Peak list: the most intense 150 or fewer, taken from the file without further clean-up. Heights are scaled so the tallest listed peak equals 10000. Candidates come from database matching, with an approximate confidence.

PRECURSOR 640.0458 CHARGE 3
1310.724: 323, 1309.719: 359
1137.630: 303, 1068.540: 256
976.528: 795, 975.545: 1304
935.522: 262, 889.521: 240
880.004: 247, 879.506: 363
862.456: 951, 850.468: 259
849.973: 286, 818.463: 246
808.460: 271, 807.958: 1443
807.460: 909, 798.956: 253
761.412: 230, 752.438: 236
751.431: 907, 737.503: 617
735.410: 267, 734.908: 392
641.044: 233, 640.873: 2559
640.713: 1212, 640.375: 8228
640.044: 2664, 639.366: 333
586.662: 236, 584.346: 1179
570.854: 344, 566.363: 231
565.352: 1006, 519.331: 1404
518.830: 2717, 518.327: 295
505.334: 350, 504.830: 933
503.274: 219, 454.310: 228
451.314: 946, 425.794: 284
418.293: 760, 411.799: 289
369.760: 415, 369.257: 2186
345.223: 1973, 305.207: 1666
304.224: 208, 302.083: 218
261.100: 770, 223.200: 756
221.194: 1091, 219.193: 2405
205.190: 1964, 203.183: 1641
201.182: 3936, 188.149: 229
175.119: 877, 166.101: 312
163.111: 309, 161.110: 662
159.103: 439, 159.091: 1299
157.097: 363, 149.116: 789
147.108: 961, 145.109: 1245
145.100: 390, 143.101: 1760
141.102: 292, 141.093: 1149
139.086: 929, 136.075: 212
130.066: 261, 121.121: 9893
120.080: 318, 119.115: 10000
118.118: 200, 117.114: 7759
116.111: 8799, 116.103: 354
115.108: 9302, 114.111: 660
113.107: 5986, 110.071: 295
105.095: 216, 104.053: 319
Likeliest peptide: [+304.2054]-K[+304.2054]LGEMWNK[+304.2054] (confidence 0.99)
Mods: an iTRAQ 8-plex tag on the N-terminus, an iTRAQ 8-plex tag on K1 and an iTRAQ 8-plex tag on K8; Molecular formula: C66[13C]21H144N21[15N]3O21S; Calculated mass: 1917.1274 Da; Precursor error: -6.2 ppm; Protein match: High-mobility group box 1a (HMGB1a, R4IKI3); Location: 127-134; Species: Ctenopharyngodon idella
What each peak is: 104.053 [imm. M]; 113.107 [reporter]; 114.111 [reporter]; 115.108 [reporter]; 116.103 [reporter]; 116.111 [reporter]; 117.114 [reporter]; 118.118 [reporter]; 119.115 [reporter]; 121.121 [reporter]; 159.091 [imm. W]; 305.207 [cleaved tag]; 369.257 [b1^2]; 369.760 [b1^2 13C]; 425.794 [b2^2]; 451.314 [y1]; 454.310 [b3^2]; 518.830 [b4^2]; 519.331 [b4^2 13C]; 565.352 [y2]; 584.346 [b5^2]; 640.044 [precursor^3]; 737.503 [b1]; 751.431 [y3]; 752.438 [y3 13C]; 1068.540 [y6]

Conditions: Protease for the digest: trypsin. MS instrument: Q Exactive.